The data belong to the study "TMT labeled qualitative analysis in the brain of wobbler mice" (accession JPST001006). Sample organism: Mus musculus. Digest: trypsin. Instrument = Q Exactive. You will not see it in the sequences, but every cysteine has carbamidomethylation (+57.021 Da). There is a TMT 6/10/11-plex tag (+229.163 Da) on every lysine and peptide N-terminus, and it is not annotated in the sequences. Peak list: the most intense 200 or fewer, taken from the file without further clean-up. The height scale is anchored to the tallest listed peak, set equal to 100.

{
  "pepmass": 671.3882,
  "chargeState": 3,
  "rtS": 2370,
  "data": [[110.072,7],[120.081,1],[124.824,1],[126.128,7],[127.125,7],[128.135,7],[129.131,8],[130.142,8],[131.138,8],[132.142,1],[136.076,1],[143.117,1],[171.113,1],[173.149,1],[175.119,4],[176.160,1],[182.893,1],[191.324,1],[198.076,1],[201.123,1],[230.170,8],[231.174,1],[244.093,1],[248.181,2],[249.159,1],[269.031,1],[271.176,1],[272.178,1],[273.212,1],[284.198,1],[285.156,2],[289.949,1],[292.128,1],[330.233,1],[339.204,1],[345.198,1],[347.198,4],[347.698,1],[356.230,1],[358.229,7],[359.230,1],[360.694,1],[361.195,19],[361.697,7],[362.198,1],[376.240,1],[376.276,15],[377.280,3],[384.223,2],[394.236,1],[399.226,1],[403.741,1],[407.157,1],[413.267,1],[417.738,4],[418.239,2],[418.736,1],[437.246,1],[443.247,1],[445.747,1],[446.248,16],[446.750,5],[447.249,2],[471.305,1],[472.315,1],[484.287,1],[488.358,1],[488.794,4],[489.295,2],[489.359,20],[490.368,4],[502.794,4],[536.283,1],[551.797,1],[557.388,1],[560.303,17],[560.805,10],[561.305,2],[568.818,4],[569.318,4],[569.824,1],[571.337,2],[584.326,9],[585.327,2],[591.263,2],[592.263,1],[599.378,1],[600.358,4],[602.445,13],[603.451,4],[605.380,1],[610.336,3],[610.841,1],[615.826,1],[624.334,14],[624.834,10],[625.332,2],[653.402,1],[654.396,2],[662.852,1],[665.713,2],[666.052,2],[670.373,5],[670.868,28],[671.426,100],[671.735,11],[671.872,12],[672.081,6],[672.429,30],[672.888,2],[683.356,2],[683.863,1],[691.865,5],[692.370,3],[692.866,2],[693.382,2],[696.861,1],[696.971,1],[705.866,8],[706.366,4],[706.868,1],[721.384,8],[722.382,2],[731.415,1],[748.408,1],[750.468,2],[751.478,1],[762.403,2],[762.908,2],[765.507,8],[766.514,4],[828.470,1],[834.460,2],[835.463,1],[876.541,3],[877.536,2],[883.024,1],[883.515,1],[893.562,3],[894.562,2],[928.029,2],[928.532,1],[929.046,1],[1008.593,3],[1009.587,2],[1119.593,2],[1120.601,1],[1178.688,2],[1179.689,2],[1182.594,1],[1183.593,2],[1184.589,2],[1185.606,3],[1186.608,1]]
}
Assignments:
m/z 110.072: Imm-H
m/z 126.128: tag reporter
m/z 127.125: tag reporter
m/z 128.135: tag reporter
m/z 129.131: tag reporter
m/z 130.142: tag reporter
m/z 131.138: tag reporter
m/z 132.142: tag reporter iso1
m/z 136.076: Imm-Y
m/z 143.117: internal LG-CO
m/z 171.113: internal LG
m/z 230.170: whole tag
m/z 231.174: whole tag iso1
m/z 244.093: internal DQ
m/z 284.198: internal LGL
m/z 292.128: internal QY
m/z 330.233: a1
m/z 358.229: b1
m/z 359.230: b1 iso1
m/z 361.195: b4 2+
m/z 361.697: b4 2+ iso1
m/z 362.198: b4 2+ iso2
m/z 376.276: y1
m/z 377.280: y1 iso1
m/z 399.226: internal LGLD
m/z 407.157: internal DQY
m/z 417.738: b5 2+
m/z 418.239: b5 2+ iso1
m/z 437.246: b6-H2O 2+
m/z 446.248: b6 2+
m/z 446.750: b6 2+ iso1
m/z 447.249: b6 2+ iso2
m/z 489.359: y2
m/z 502.794: b7 2+
m/z 560.303: b8 2+
m/z 560.805: b8 2+ iso1
m/z 561.305: b8 2+ iso2
m/z 584.326: b3
m/z 585.327: b3 iso1
m/z 602.445: y3
m/z 603.451: y3 iso1
m/z 615.826: b9-NH3 2+
m/z 624.334: b9 2+
m/z 624.834: b9 2+ iso1
m/z 625.332: b9 2+ iso2
m/z 665.713: p-NH3 3+
m/z 666.052: p-NH3 3+ iso1
m/z 696.861: b10-H2O 2+
m/z 705.866: b10 2+
m/z 706.366: b10 2+ iso1
m/z 706.868: b10 2+ iso2
m/z 721.384: b4
m/z 722.382: b4 iso1
m/z 762.403: b11 2+
m/z 762.908: b11 2+ iso1
m/z 765.507: y4
m/z 766.514: y4 iso1
m/z 834.460: b5
m/z 835.463: b5 iso1
m/z 876.541: y5-NH3
m/z 893.562: y5
m/z 894.562: y5 iso1
m/z 1008.593: y6
m/z 1119.593: b8
m/z 1120.601: b8 iso1
m/z 1178.688: y8
m/z 1179.689: y8 iso1
Top candidate: QPEHLGLDQYIIK (99%)
Modified residues: only the fixed ones; Molecular formula: C87[13C]8H152N20[15N]2O25; Mass error: -4.0 ppm; Intensity explained: 51%; Organism: Mus musculus